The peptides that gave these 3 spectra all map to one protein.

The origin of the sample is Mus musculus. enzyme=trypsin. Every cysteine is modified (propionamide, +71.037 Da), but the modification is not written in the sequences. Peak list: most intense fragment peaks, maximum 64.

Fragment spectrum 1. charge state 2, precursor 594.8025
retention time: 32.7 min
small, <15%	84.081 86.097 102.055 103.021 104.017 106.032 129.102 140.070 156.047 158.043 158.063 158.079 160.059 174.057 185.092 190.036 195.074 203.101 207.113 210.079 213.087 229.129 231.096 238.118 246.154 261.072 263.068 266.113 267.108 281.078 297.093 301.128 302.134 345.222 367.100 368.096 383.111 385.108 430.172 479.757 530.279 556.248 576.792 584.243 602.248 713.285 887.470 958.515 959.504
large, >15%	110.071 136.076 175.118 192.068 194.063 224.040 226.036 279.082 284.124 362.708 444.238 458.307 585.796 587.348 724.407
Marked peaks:
m/z 86.097: imm L/I
m/z 102.055: a1
m/z 110.071: imm H
m/z 136.076: imm Y
m/z 175.118: y1
m/z 203.101: a2
m/z 213.087: b2-H2O
m/z 229.129: y2-NH3
m/z 231.096: b2
m/z 246.154: y2
m/z 267.108: HE internal
m/z 284.124: b3-H2O
m/z 301.128: YH internal
m/z 302.134: b3
m/z 345.222: y3
m/z 362.708: y6²⁺
m/z 430.172: YHE internal
m/z 444.238: y7²⁺
m/z 458.307: y4
m/z 479.757: y8²⁺
m/z 530.279: y9²⁺
m/z 584.243: b5-H2O
m/z 585.796: prec-H2O²⁺
m/z 587.348: y5
m/z 602.248: b5
m/z 713.285: b6-H2O
m/z 724.407: y6
m/z 887.470: y7
m/z 958.515: y8
Leading candidate: ETAYHELVAR
Confidence: 0.99

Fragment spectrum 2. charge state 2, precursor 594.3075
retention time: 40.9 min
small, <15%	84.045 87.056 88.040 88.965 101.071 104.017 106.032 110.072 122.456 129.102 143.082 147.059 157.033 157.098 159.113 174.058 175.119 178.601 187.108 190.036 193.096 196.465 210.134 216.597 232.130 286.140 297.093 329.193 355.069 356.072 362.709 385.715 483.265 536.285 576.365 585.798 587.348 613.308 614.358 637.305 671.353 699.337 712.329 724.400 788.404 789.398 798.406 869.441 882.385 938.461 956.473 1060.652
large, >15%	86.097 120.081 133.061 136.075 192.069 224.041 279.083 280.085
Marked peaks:
m/z 86.097: imm L/I
m/z 87.056: imm N
m/z 110.072: imm H
m/z 133.061: y1
m/z 136.075: imm Y
m/z 232.130: y2
m/z 286.140: GID internal
m/z 536.285: b5
m/z 585.798: prec-NH3²⁺
m/z 699.337: b6
m/z 789.398: y7
m/z 798.406: b7
m/z 869.441: b8
m/z 938.461: b9-H2O
m/z 956.473: b9
Leading candidate: LGIDHYVASVN
Confidence: 0.99

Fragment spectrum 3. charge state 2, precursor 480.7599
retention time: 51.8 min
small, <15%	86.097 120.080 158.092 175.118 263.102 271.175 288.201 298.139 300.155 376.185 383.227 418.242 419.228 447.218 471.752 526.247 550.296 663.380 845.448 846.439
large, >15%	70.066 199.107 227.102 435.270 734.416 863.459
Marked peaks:
m/z 70.066: imm P
m/z 86.097: imm L/I
m/z 120.080: imm F
m/z 158.092: y1-NH3
m/z 175.118: y1
m/z 199.107: a2
m/z 227.102: b2
m/z 263.102: DF internal
m/z 271.175: y2-NH3
m/z 288.201: y2
m/z 298.139: b3
m/z 300.155: ALD internal
m/z 376.185: LDF internal
m/z 418.242: y3-NH3
m/z 435.270: y3
m/z 471.752: prec-H2O²⁺
m/z 526.247: b5
m/z 550.296: y4
m/z 663.380: y5
m/z 734.416: y6
m/z 845.448: y7-H2O
m/z 846.439: y7-NH3
m/z 863.459: y7
Leading candidate: PEALDFIR
Confidence: 0.99

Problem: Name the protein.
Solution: Rho GTPase-activating protein 36 (Arhgap36, B1AUC7).

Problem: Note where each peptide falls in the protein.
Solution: ETAYHELVAR (53-62), LGIDHYVASVN (391-401), PEALDFIR (433-440).

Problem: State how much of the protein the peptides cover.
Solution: That is 29 of 590 residues, so 5%.